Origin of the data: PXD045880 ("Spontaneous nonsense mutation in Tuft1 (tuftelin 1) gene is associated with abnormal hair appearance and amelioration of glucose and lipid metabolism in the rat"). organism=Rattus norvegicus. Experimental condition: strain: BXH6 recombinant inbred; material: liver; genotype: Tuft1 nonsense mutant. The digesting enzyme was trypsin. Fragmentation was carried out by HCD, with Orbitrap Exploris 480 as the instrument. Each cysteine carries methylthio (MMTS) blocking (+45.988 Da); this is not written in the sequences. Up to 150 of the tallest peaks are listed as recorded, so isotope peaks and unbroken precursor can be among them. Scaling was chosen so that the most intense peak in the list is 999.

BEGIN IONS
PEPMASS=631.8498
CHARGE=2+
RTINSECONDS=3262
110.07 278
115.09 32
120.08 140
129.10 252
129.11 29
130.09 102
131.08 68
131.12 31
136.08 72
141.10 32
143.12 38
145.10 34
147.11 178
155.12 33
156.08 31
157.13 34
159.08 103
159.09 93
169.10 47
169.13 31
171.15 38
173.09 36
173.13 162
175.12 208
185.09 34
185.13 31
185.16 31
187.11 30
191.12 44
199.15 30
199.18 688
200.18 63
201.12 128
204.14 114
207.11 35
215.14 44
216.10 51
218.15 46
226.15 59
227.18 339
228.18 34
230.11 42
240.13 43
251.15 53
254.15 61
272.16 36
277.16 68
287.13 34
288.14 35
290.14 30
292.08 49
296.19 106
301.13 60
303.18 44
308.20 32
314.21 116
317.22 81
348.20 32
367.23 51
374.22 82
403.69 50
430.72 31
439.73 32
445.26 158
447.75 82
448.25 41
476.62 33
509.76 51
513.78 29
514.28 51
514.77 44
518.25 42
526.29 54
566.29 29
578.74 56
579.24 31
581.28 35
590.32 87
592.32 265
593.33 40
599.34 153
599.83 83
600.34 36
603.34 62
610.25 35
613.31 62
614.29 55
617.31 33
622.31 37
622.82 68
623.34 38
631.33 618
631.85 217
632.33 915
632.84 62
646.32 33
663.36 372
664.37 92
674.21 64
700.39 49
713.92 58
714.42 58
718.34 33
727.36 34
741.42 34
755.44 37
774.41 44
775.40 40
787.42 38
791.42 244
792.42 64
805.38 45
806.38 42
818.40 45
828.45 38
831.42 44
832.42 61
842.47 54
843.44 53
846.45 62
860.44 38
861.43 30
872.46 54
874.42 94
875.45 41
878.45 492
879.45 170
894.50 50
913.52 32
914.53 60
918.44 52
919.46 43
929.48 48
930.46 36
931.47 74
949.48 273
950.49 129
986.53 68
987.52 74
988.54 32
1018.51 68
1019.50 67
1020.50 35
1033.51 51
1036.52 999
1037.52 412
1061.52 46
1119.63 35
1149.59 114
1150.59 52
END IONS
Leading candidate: LLSASQAFAAQR (prob. 99%)
PTMs: none; Elemental formula: C55H91N17O17; Theoretical neutral mass: 1261.6779 Da; Mass error: +5.7 ppm; Matched intensity: 47%; Bond coverage: 9 of 11; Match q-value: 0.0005; Protein match: 1-acylglycerol-3-phosphate O-acyltransferase 5 (Agpat5, A0ABK0M2Y8); Position in protein: 184-195; Neutral mass: 1261.685 Da; Stretches of unproven order: F8-A9
Assignments:
ion	m/z
y1	175.12
y2	303.18
y3	374.22
y5	592.32
y6	663.36
y7	791.42
y8	878.45
y8++	439.73
y9	949.48
y10	1036.52
b2	227.18
b3	314.21
y8-H2O	860.44
y8-H2O++	430.72
y9-H2O	931.47
y10-H2O	1018.51
y10-NH3	1019.50
y10-H2O++	509.76
b3-H2O	296.19
b4-H2O	367.23
a2	199.18
precursor-NH3++	623.34
precursor++	631.85
SA-CO internal	131.08
SA internal	159.08
LS-CO internal	173.13
LS internal	201.12
SQ internal	216.10
ASQ internal	287.13
Imm-F	120.08
Imm-R	129.11
a2 13C	200.18
b2 13C	228.18
y5 13C	593.33
y6 13C	664.37
y7 13C	792.42
y8 13C	879.45
y9 13C	950.49
y10-NH3 13C	1020.50
y10 13C	1037.52